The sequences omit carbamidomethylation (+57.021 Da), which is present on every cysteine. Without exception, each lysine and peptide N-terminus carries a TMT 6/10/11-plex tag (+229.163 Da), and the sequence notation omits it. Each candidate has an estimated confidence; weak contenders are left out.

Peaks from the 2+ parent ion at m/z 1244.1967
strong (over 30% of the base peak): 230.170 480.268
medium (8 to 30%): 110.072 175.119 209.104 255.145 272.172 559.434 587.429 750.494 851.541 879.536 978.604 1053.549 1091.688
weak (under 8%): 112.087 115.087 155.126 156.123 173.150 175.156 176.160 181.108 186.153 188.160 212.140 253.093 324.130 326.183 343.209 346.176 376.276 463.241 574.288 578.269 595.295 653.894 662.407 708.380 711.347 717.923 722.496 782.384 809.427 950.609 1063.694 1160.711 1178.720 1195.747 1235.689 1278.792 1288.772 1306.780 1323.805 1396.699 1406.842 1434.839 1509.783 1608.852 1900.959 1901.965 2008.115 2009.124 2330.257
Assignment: KYEVLSQQPFTLDHAPR
Match probability: 99%
Close rivals: none
Chemical formula: C108[13C]8H181N27[15N]2O31
Calculated monoisotopic mass: 2486.3687 Da
Precursor error: +4.1 ppm
Bonds covered: 15 of 16
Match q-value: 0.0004
Protein: Titin (Ttn, A2ASS6)
Neutral mass: 2486.379 Da
Fragment annotation: [(110.07, "H immonium"), (112.09, "R-NH3 immonium"), (175.12, "y1+"), (181.11, "internal-HA-CO"), (209.10, "internal-HA"), (230.17, "intact tag"), (253.09, "internal-DH"), (255.15, "y2-NH3+"), (272.17, "y2+"), (324.13, "internal-DHA"), (326.18, "y3-NH3+"), (343.21, "y3+"), (346.18, "internal-PFT"), (463.24, "y4-NH3+"), (480.27, "y4+"), (559.43, "a1+"), (574.29, "internal-PFTLD"), (578.27, "y5-NH3+"), (587.43, "b1+"), (595.30, "y5+"), (708.38, "y6+"), (711.35, "internal-PFTLDH"), (717.92, "b8++"), (722.50, "a2+"), (750.49, "b2+"), (809.43, "y7+"), (851.54, "a3+"), (879.54, "b3+"), (950.61, "a4+"), (978.60, "b4+"), (1053.55, "y9+"), (1063.69, "a5+"), (1091.69, "b5+"), (1160.71, "b6-H2O+"), (1178.72, "b6+"), (1235.69, "parent-NH3++"), (1278.79, "a7+"), (1288.77, "b7-H2O+"), (1306.78, "b7+"), (1396.70, "y12+"), (1406.84, "a8+"), (1434.84, "b8+"), (1509.78, "y13+"), (1608.85, "y14+"), (1900.96, "y16+"), (1901.97, "y16+ isotope"), (2008.12, "b13+"), (2009.12, "b13+ isotope")]

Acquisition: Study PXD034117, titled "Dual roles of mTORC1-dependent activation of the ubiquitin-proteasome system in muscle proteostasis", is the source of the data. Organism of origin: Mus musculus. Gastrocnemius or tibialis anterior lysed in SDC, trypsin digested, TMT 10-plex labeled, high-pH fractionated into 12 fractions; nanoLC (EASY-nLC 1000, C18, 90 min gradient) on Q Exactive HF, HCD. The sample: material: skeletal muscle. Digest: trypsin. Data were collected on Q Exactive HF.